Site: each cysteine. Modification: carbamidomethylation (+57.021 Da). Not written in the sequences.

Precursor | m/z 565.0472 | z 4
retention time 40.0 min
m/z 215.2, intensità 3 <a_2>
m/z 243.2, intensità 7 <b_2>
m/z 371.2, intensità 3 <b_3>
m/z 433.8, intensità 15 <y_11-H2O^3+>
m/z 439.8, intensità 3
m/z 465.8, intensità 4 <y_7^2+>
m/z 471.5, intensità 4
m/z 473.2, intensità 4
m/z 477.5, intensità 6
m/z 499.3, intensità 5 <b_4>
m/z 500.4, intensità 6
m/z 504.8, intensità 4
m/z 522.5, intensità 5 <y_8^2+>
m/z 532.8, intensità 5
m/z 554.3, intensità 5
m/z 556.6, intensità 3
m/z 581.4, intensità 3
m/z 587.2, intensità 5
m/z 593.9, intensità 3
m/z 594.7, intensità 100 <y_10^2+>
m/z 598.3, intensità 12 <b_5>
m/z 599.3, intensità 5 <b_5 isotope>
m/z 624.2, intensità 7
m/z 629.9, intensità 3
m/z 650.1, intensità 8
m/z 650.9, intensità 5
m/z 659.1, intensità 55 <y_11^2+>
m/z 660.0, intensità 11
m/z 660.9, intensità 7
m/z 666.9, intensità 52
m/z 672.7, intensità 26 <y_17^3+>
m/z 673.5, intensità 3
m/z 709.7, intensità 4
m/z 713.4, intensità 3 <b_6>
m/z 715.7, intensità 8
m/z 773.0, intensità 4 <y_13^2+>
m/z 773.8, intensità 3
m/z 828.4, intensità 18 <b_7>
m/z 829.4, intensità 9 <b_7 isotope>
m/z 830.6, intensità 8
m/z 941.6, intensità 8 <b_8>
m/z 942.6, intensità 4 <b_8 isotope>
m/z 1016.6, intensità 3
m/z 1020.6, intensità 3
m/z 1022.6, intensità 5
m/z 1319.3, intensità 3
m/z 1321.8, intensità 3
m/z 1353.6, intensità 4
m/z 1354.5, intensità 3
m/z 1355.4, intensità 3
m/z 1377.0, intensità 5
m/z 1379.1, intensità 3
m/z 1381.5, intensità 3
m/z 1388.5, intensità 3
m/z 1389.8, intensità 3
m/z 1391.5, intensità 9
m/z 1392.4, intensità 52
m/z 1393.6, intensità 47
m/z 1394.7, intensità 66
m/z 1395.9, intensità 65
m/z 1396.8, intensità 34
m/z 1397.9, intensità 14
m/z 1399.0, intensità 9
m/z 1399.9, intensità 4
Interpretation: LEQQVDDLEGSLEQEKKLR (prob. 0.50); or LEQQVDDLEGSLEQEKKIR (prob. 0.50)

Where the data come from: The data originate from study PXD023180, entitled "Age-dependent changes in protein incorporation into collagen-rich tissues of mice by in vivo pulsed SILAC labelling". Sample from Mus musculus. Recorded for this sample: treatment: pulsed SILAC heavy lysine diet. Protease used: trypsin. Fragmentation method: CID. Fragment tolerance: 0.5 m/z.